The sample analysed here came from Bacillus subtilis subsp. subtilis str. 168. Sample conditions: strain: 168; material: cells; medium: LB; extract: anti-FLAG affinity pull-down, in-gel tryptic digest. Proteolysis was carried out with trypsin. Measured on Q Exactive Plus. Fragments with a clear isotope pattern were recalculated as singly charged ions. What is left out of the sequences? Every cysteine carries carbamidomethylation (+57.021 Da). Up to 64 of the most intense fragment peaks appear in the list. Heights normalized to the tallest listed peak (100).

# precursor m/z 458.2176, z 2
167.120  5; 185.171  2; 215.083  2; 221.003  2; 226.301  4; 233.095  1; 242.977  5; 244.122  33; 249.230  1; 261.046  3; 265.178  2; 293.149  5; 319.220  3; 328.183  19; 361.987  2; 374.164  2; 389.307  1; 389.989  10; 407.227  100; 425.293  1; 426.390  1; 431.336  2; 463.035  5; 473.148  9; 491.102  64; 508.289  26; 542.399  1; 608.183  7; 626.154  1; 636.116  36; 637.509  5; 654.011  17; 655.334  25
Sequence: EMFTYPK
Certainty: 0.90
Mods: none; Molecular formula: C43H62N8O12S; Calculated monoisotopic mass: 914.4208 Da; Error: -0.2 ppm; Intensity explained: 43%; Protein match: Methyl-accepting chemotaxis protein McpC (mcpC, P54576); Position in protein: 115-121; Species: Bacillus subtilis; Measured neutral mass: 914.421 Da; Order not fixed by the main ion series: E1-M2, Y5-K7
Fragment assignments: y3 = 407.227, y4 = 508.289, y5 = 655.334, y5 2+ = 328.183, a2 = 233.095